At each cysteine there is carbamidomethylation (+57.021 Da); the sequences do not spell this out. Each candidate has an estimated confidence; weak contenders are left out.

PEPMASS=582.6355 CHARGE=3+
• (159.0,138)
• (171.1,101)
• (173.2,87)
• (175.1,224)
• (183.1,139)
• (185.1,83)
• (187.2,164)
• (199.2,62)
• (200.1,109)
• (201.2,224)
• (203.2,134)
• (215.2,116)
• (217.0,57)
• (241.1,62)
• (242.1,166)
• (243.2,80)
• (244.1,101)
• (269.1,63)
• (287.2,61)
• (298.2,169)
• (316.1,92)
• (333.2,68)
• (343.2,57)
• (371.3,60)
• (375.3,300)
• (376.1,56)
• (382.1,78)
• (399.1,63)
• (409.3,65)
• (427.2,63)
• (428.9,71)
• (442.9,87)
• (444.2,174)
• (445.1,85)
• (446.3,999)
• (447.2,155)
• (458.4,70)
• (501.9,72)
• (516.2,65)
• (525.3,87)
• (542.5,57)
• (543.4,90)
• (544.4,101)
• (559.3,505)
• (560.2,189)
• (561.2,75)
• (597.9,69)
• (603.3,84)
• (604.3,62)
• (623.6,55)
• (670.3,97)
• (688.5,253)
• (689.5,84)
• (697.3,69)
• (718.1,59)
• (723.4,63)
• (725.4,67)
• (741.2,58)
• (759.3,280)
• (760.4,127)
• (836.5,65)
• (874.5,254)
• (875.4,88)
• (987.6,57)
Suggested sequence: TTLQVDTLN[+0.9840]AELAAER - low, 55%; alternatively TTLQ[+0.9840]VDTLNAELAAER - very low, 10%; alternatively something else - very low, 35%
Same sequence; the site is what is uncertain.
Explained peaks (top candidate): 175.1 [y1], 185.1 [b2-H2O], 203.2 [b2], 298.2 [b3-H2O], 316.1 [b3], 375.3 [y3], 376.1 [y3 iso1], 427.2 [b4-NH3], 444.2 [b4], 446.3 [y4], 447.2 [y4 iso1], 525.3 [b5-H2O], 543.4 [b5], 559.3 [y5], 560.2 [y5 iso1], 670.3 [y6-H2O], 688.5 [y6], 689.5 [y6 iso1], 759.3 [y7 or b7], 874.5 [y8], 875.4 [y8 iso1]

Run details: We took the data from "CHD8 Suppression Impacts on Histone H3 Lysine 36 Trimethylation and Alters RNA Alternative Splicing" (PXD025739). The origin of the sample is Homo sapiens. The sample: strain: iPSC-derived neural progenitor line GM8330-8; material: nuclear fraction; treatment: CHD8 immunoprecipitation (antibody NB100-60418, C-terminal); extract: co-immunoprecipitate, in-gel trypsin digest. Digest: trypsin. Acquisition details: instrument Orbitrap Fusion, fragmentation HCD. Expect fragment mass errors of up to 0.5 m/z.